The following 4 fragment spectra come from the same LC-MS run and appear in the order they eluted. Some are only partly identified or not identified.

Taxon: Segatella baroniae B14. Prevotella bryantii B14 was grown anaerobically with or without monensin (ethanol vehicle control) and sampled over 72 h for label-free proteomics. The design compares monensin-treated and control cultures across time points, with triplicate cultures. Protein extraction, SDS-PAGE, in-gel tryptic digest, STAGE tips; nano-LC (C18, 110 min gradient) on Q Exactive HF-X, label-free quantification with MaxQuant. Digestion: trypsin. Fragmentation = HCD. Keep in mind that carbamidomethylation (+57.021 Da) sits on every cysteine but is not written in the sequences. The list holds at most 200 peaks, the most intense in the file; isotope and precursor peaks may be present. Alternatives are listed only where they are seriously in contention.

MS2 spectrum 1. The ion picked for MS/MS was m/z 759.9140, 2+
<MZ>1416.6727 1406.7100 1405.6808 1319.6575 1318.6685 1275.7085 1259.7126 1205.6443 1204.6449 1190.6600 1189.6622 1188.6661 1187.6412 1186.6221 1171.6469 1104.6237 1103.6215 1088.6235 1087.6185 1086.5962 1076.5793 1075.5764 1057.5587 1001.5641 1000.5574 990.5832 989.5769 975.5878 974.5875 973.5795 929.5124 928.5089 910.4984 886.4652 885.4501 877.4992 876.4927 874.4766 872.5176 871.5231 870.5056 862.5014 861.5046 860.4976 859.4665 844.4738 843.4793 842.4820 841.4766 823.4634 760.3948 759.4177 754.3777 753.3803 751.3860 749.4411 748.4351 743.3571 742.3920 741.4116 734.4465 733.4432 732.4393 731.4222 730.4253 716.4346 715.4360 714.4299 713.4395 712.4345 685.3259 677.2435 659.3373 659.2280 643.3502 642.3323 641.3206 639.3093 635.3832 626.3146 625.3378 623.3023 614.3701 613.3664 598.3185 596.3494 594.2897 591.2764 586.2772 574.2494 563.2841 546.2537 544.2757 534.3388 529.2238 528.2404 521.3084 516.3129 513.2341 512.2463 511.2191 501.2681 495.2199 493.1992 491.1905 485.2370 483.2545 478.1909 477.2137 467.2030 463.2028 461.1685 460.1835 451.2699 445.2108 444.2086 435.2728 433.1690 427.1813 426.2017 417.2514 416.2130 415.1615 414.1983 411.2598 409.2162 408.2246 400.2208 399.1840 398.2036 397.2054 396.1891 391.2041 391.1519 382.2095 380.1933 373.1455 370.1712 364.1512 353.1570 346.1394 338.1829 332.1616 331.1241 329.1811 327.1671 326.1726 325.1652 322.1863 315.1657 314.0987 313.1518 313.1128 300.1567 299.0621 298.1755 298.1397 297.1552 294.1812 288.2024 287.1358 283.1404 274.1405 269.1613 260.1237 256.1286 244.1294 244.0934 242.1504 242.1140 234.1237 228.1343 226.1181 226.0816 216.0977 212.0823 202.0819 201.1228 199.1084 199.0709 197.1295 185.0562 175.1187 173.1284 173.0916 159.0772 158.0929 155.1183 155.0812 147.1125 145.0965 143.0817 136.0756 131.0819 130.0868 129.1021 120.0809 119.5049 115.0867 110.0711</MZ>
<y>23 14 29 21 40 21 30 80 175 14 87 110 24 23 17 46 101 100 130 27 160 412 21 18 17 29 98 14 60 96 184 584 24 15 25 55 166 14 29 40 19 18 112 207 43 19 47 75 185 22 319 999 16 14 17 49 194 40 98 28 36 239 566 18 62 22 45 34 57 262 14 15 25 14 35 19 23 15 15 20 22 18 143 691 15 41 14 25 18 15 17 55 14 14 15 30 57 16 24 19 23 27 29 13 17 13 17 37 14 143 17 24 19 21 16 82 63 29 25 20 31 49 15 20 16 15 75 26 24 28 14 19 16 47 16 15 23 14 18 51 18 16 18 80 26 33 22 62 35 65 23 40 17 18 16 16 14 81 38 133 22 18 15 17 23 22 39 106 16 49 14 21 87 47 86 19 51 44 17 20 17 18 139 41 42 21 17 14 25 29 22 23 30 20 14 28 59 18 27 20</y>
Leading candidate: no confident match

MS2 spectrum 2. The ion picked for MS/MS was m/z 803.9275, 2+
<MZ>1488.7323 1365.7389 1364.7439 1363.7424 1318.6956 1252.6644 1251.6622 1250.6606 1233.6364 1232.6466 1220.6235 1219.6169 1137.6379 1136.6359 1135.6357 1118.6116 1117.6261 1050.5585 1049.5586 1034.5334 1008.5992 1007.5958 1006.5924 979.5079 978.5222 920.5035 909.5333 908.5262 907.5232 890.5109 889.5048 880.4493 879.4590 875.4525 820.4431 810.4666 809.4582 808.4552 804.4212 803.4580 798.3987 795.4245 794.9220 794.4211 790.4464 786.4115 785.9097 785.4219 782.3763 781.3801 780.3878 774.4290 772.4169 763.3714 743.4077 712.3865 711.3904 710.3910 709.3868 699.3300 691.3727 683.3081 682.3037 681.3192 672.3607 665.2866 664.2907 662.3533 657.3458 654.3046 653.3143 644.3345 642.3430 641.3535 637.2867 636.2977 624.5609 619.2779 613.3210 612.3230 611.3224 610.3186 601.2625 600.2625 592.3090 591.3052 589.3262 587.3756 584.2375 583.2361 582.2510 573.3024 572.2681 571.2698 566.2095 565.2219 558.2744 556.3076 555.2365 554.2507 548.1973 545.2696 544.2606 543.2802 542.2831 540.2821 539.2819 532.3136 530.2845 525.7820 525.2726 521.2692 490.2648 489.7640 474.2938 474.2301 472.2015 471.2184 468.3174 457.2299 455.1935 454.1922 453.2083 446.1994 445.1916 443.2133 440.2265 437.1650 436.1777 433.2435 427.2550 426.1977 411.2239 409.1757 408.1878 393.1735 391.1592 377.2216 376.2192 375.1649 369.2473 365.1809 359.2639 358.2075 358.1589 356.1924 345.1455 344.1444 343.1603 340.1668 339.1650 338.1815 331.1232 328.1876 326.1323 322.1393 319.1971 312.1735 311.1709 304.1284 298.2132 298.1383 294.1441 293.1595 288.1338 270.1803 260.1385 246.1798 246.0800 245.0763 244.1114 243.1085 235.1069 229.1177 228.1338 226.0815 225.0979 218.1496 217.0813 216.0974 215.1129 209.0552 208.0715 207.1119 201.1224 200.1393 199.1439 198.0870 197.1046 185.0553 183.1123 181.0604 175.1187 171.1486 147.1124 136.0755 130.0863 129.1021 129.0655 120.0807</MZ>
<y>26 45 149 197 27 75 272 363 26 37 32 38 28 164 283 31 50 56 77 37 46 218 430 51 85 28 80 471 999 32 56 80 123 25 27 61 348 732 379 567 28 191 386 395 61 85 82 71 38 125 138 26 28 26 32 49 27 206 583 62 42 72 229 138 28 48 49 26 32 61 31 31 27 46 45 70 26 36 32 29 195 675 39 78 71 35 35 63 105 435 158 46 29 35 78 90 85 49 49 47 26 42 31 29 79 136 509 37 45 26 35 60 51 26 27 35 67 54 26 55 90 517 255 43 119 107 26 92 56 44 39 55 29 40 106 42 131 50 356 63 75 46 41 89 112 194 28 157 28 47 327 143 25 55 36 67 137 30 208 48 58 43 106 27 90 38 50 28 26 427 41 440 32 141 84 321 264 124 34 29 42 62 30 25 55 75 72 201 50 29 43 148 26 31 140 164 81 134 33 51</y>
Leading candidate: QNLDEVVVVAYGTAK selected as M+1
Assignment confidence: 99%
Modifications: none
Backbone bonds with an ion: 13 of 14
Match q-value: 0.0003
Protein: Putative RagA protein (PBR_0001, D8DXH1)
Residues: 92-106
Peak assignments: 129.1021 (y1-H2O) | 130.0863 (y1-NH3) | 136.0755 (immonium Y) | 147.1124 (y1) | 171.1486 (internal VV-CO) | 199.1439 (internal VV) | 200.1393 (y2-H2O) | 201.1224 (y2-NH3) | 207.1119 (internal AY-CO) | 215.1129 (a2) | 217.0813 (internal DE-CO) | 218.1496 (y2) | 225.0979 (b2-H2O) | 226.0815 (b2-NH3) | 228.1338 (internal NL) | 229.1177 (internal LD) | 235.1069 (internal AY) | 243.1085 (b2) | 244.1114 (b2 M+1) | 245.0763 (internal DE) | 246.0800 (internal DE M+1) | 270.1803 (internal VVA) | 298.2132 (internal VVV) | 304.1284 (internal YGT-H2O) | 319.1971 (y3) | 322.1393 (internal YGT) | 326.1323 (internal DEV-H2O) | 328.1876 (internal EVV) | 338.1815 (b3-H2O) | 339.1650 (b3-NH3) | 340.1668 (b3-NH3 M+1) | 343.1603 (internal NLD) | 344.1444 (internal DEV) | 345.1455 (internal DEV M+1) | 356.1924 (b3) | 358.1589 (internal LDE) | 358.2075 (y4-H2O) | 369.2473 (internal VVVA) | 376.2192 (y4) | 377.2216 (y4 M+1) | 393.1735 (internal AYGT) | 427.2550 (internal EVVV) | 433.2435 (internal VVAY) | 443.2133 (internal DEVV) | 453.2083 (b4-H2O) | 454.1922 (b4-NH3) | 455.1935 (b4-NH3 M+1) | 457.2299 (internal LDEV) | 471.2184 (b4) | 472.2015 (internal NLDE) | 521.2692 (y5-H2O) | 539.2819 (y5) | 540.2821 (y5 M+1) | 572.2681 (a5) | 582.2510 (b5-H2O) | 583.2361 (b5-NH3) | 584.2375 (b5-NH3 M+1) | 592.3090 (y6-H2O) | 600.2625 (b5) | 601.2625 (b5 M+1) | 610.3186 (y6) | 611.3224 (y6 M+1) | 612.3230 (y6 M+2) | 681.3192 (b6-H2O) | 682.3037 (b6-NH3) | 683.3081 (b6-NH3 M+1) | 691.3727 (y7-H2O) | 699.3300 (b6) | 709.3868 (y7) | 710.3910 (y7 M+1) | 711.3904 (y7 M+2) | 780.3878 (b7-H2O) | 790.4464 (y8-H2O) | 794.4211 (precursor-H2O²⁺) | 794.9220 (precursor-H2O²⁺ M+1) | 795.4245 (precursor-H2O²⁺ M+2) | 798.3987 (b7) | 808.4552 (y8) | 809.4582 (y8 M+1) | 810.4666 (y8 M+2) | 879.4590 (b8-H2O) | 889.5048 (y9-H2O) | 890.5109 (y9-H2O M+1) | 907.5232 (y9) | 908.5262 (y9 M+1) | 909.5333 (y9 M+2) | 978.5222 (b9-H2O) | 979.5079 (b9-NH3) | 1006.5924 (y10) | 1007.5958 (y10 M+1) | 1008.5992 (y10 M+2) | 1049.5586 (b10-H2O) | 1050.5585 (b10-H2O M+1) | 1117.6261 (y11-H2O) | 1118.6116 (y11-NH3) | 1135.6357 (y11) | 1136.6359 (y11 M+1) | 1137.6379 (y11 M+2) | 1232.6466 (y12-H2O) | 1250.6606 (y12) | 1251.6622 (y12 M+1) | 1252.6644 (y12 M+2) | 1363.7424 (y13) | 1364.7439 (y13 M+1) | 1365.7389 (y13 M+2)

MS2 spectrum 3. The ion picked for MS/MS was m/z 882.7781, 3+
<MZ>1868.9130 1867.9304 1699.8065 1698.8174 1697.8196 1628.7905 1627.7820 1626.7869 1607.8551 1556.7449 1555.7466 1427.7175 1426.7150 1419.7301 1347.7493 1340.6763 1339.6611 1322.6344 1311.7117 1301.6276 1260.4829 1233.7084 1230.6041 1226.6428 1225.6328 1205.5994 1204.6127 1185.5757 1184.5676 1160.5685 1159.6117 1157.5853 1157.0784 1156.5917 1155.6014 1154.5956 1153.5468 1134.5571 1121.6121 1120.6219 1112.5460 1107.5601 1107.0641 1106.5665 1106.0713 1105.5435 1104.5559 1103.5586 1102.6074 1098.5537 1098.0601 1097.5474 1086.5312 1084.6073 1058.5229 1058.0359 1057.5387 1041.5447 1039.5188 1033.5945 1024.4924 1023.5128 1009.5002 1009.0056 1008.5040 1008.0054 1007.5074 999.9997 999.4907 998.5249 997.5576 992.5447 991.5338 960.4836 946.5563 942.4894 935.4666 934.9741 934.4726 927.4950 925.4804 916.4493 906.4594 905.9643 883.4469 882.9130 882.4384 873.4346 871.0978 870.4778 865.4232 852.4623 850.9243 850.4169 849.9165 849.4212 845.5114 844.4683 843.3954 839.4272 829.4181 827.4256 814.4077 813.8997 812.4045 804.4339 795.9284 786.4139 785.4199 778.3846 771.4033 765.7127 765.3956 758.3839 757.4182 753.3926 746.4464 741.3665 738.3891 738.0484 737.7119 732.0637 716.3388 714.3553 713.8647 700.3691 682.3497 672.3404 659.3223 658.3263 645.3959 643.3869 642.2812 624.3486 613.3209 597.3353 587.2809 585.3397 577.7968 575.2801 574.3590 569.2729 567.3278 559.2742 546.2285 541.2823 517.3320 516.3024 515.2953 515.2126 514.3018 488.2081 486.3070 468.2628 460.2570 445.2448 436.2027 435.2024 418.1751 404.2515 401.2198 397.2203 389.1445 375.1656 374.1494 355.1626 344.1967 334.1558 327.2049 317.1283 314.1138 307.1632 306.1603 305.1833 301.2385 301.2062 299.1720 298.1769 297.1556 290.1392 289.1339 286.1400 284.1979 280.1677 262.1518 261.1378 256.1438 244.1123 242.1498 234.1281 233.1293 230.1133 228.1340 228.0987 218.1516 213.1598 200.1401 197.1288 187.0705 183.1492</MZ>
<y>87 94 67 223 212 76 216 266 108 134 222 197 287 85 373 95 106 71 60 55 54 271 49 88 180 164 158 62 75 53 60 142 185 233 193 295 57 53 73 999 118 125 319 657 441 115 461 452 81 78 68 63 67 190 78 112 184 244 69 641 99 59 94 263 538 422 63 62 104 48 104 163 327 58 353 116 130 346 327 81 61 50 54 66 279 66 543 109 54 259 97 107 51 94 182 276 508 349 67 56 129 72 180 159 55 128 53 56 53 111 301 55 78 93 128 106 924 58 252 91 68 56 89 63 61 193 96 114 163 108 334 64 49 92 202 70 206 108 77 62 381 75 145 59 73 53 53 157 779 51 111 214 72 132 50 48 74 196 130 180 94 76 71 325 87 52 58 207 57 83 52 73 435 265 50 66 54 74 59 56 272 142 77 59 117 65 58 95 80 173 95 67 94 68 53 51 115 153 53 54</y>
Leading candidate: WFTPVFGLAAESNAYFSNKPGVSR selected as M+1
Assignment confidence: 99%
Modifications: none
Backbone bonds with an ion: 18 of 23
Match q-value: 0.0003
Protein: Putative immunoreactive 43 kDa antigen PG32 (PBR_2501, D8DZE1)
Residues: 63-86
Peak assignments: 242.1498 (internal GLA) | 262.1518 (y2) | 280.1677 (internal TPV-H2O) | 298.1769 (internal TPV) | 306.1603 (a2) | 307.1632 (a2 M+1) | 334.1558 (b2) | 344.1967 (y3-NH3) | 397.2203 (internal NKPG) | 401.2198 (y4-NH3) | 435.2024 (b3) | 436.2027 (b3 M+1) | 445.2448 (internal FTPV) | 514.3018 (internal PVFGL) | 515.2953 (y5) | 516.3024 (y5 M+1) | 577.7968 (y10²⁺) | 585.3397 (internal PVFGLA) | 613.3209 (y11²⁺) | 643.3869 (y6) | 713.8647 (y13²⁺) | 737.7119 (y21³⁺) | 738.0484 (y21³⁺ M+1) | 778.3846 (b6) | 813.8997 (y15²⁺) | 814.4077 (y15²⁺ M+1) | 844.4683 (y8) | 849.4212 (y16²⁺) | 849.9165 (y16²⁺ M+1) | 850.4169 (y16²⁺ M+2) | 850.9243 (y16²⁺ M+3) | 882.4384 (precursor³⁺) | 905.9643 (y17²⁺) | 906.4594 (y17²⁺ M+1) | 934.4726 (y18²⁺) | 934.9741 (y18²⁺ M+1) | 991.5338 (y9) | 992.5447 (y9 M+1) | 999.4907 (y19-NH3²⁺) | 999.9997 (y19-NH3²⁺ M+1) | 1008.0054 (y19²⁺) | 1008.5040 (y19²⁺ M+1) | 1009.0056 (y19²⁺ M+2) | 1009.5002 (y19²⁺ M+3) | 1057.5387 (y20²⁺) | 1058.0359 (y20²⁺ M+1) | 1097.5474 (y21-NH3²⁺) | 1105.5435 (b20-H2O²⁺) | 1106.0713 (y21²⁺) | 1106.5665 (y21²⁺ M+1) | 1107.0641 (y21²⁺ M+2) | 1107.5601 (y21²⁺ M+3) | 1134.5571 (b21-NH3²⁺) | 1154.5956 (y10) | 1155.6014 (y10 M+1) | 1156.5917 (y22²⁺) | 1225.6328 (y11) | 1226.6428 (y11 M+1) | 1322.6344 (y12-NH3) | 1339.6611 (y12) | 1426.7150 (y13) | 1427.7175 (y13 M+1) | 1555.7466 (y14) | 1556.7449 (y14 M+1) | 1626.7869 (y15) | 1627.7820 (y15 M+1) | 1628.7905 (y15 M+2) | 1697.8196 (y16) | 1698.8174 (y16 M+1) | 1699.8065 (y16 M+2) | 1867.9304 (y18)

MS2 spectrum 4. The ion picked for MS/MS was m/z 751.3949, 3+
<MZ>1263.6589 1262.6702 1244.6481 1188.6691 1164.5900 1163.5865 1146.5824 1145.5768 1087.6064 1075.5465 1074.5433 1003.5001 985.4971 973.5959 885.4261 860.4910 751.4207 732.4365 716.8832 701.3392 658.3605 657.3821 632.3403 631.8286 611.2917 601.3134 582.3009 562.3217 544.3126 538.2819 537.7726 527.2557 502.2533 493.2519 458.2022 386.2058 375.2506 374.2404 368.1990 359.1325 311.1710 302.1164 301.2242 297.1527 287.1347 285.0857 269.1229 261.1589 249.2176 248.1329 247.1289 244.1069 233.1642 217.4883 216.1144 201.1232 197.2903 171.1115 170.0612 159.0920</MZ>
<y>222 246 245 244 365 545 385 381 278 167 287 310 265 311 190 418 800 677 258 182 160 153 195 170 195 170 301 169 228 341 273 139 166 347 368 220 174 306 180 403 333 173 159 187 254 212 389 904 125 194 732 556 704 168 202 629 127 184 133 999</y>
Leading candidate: FLISTLDGSSAAVLGASAVGWDI selected as M+2
Assignment confidence: 90%
Modifications: none
Backbone bonds with an ion: 6 of 22
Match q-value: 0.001
Protein: Glucokinase (glcK, D8DZL8)
Residues: 304-326
Peak assignments: 159.0920 (immonium W) | 233.1642 (a2) | 247.1289 (y2) | 248.1329 (y2 M+1) | 261.1589 (b2) | 287.1347 (internal GASA) | 359.1325 (internal GWD) | 374.2404 (b3) | 458.2022 (internal VGWD) | 544.3126 (b5-H2O) | 562.3217 (b5) | 657.3821 (b6-H2O) | 1003.5001 (b10-H2O) | 1074.5433 (b11-H2O) | 1075.5465 (b11-H2O M+1) | 1145.5768 (b12-H2O) | 1146.5824 (b12-H2O M+1) | 1163.5865 (b12) | 1164.5900 (b12 M+1) | 1244.6481 (b13-H2O) | 1262.6702 (b13)